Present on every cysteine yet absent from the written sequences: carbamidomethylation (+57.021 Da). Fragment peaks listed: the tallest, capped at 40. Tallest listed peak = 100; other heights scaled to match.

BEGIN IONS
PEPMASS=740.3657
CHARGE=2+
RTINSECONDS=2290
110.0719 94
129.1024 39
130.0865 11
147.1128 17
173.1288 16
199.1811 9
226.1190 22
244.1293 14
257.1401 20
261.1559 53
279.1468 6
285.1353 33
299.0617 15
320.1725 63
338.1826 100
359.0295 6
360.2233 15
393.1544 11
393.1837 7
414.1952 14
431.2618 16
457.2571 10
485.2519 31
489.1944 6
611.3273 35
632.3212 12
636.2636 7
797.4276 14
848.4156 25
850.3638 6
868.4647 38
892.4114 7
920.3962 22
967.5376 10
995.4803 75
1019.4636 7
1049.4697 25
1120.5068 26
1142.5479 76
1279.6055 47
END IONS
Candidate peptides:
1. SIHFFSSNEAVNK | firm, 99%
Share of listed intensity explained: 77%
Bonds covered: 8 of 12
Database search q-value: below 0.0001
Precursor neutral mass: 1478.717 Da
Residues the ladder does not order: S1-I2, S6-E9
Peak assignments:
147.1128	y1
261.1559	y2
360.2233	y3
431.2618	y4
848.4156	y8
995.4803	y9
1142.5479	y10
1279.6055	y11
338.1826	b3
485.2519	b4
632.3212	b5
1049.4697	b9
1120.5068	b10
129.1024	y1-18
130.0865	y1-17
244.1293	y2-17
320.1725	b3-18
173.1288	a2
457.2571	a4
257.1401	HF-28 internal
285.1353	HF internal
110.0719	imm(H)

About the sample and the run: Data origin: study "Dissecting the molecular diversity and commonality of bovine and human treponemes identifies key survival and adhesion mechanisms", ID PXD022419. The digestion used trypsin. The data come from Q Exactive.